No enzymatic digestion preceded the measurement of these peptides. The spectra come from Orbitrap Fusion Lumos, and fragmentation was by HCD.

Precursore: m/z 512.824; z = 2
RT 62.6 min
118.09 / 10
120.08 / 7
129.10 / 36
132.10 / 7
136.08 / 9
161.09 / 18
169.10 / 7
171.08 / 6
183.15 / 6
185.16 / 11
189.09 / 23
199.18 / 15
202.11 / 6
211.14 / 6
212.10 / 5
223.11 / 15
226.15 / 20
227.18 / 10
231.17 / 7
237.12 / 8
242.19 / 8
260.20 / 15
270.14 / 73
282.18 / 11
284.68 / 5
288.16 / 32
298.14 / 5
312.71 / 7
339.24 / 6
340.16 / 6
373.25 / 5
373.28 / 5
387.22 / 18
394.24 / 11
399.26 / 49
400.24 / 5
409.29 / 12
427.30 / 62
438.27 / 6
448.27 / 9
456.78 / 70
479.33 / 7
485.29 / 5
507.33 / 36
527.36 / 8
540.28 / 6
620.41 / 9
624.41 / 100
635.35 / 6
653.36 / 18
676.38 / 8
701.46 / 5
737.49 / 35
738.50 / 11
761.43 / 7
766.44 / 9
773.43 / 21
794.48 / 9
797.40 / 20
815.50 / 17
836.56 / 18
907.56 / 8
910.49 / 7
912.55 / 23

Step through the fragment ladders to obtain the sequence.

From precursor m/z 512.824 and charge 2+, the neutral mass comes to 1023.633 Da.

The y series goes from the C-terminus, and its starting value is water plus a proton (19.018):
y1 118.09: +99.07 = V
y2 231.17: +113.08 = L/I
y4 399.26: +168.09 = a gap, perhaps A + P
y5 527.36: +128.10 = K
y6 624.41: +97.05 = P
y7 737.49: +113.08 = L/I
y8 836.56: +99.07 = V
From: last y ion; to: whole peptide (MH+); difference: 188.08 = a gap, perhaps G + M, or S + T

Start at 1.007 (a proton) and follow the b series from the N-terminus:
b2 189.09: +188.08 = a gap, perhaps S + T
b3 288.16: +99.07 = V
b ion 794.48: +506.32 = a stretch of undetermined residues
b ion 907.56: +113.08 = L/I
The last b ion falls 99.07 short of MH+ minus water, which corresponds to V

These steps get as far as (188.08 Da)VLPK(168.09 Da)LV, leaving the gaps open. Read L as L or I.

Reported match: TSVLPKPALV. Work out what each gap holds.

TS weighs 188.080, for the gap of 188.08.
PA weighs 168.090, for the gap of 168.09.
Calculated mass 1023.633 Da; observed 1023.633 Da.

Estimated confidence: 99%
Fragment ions: y1 (118.09), y2 (231.17), y4 (399.26), y5 (527.36), y6 (624.41), y6^2 (312.71), y7 (737.49), y8 (836.56), b2 (189.09), b3 (288.16), b8 (794.48), b9 (907.56), b2-H2O (171.08), b3-H2O (270.14), a2 (161.09), int PAL (282.18), int LPK (339.24), int PKPA (394.24), int PKPAL (507.33)
Probable second peptide in the scan: LPNQTVLKI, 2+, precursor 513.32. Ions: y1 (132.10), b2 (211.14), y2 (260.20), y3 (373.28), b6 (653.36), y6 (701.46), b7 (766.44), y7 (815.50), y8 (912.55)